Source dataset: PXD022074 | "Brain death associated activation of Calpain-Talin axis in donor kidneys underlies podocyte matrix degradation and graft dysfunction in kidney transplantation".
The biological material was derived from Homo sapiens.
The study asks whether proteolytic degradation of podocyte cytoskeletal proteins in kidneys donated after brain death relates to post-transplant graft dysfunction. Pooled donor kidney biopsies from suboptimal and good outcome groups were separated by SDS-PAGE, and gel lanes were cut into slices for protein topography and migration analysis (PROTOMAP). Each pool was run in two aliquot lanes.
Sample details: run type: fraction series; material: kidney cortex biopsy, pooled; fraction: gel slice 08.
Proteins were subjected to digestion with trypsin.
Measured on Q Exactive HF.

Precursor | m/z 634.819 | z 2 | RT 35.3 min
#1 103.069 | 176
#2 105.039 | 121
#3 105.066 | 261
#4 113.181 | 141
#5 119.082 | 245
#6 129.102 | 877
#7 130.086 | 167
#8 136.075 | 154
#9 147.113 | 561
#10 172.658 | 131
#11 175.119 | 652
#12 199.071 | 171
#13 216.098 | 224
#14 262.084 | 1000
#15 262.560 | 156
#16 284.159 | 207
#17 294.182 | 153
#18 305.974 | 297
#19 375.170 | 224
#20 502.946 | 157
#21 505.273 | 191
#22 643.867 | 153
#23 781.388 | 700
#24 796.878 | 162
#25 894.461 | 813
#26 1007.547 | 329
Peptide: TC(cam)ILFESKDR - very high
Chemical formula: C54H89N15O18S; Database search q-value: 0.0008; Observed mass: 1267.623 Da; Order not shown by the fragments: T1-C2, F5-E6, S7-D9
Fragment ions: 175.12 = y(1), 262.08 = b(2), 375.17 = b(3), 505.27 = y(4), 781.39 = y(6), 894.46 = y(7), 1007.55 = y(8)